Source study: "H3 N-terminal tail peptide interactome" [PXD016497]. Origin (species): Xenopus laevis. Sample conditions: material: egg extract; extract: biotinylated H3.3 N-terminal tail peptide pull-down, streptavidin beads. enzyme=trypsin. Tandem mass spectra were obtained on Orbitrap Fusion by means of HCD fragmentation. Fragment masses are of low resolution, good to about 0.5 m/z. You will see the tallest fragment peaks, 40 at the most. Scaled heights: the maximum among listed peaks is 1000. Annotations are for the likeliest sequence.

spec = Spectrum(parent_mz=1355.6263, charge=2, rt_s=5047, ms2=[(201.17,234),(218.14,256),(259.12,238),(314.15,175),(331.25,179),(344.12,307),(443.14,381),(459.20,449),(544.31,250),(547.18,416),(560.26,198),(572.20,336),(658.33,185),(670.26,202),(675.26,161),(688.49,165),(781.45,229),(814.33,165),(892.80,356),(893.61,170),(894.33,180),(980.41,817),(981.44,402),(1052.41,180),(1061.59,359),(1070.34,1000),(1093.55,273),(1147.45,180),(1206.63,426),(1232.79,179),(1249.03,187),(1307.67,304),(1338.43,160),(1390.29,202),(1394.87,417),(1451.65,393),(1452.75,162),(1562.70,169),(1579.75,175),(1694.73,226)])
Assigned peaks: [(218.14, "y2"), (314.15, "b3"), (331.25, "y3"), (443.14, "b4"), (544.31, "a5"), (547.18, "y5"), (572.20, "b5"), (658.33, "y6-NH3"), (675.26, "y6"), (781.45, "y15-H2O^2"), (980.41, "y9"), (981.44, "y9+i"), (1070.34, "y20^2"), (1093.55, "y10"), (1206.63, "y11"), (1307.67, "y12"), (1394.87, "y13"), (1451.65, "y14"), (1452.75, "y14+i"), (1562.70, "y15-NH3"), (1579.75, "y15"), (1694.73, "y16")]
Potential peptides: {"IAEEEPMDTDQGSTLLSSMQSEIAK": 0.99}
Modifications: none
Theoretical neutral mass: 2709.2361 Da
Mass error: +0.7 ppm
Explained intensity: 64%
Bond coverage: 15 of 24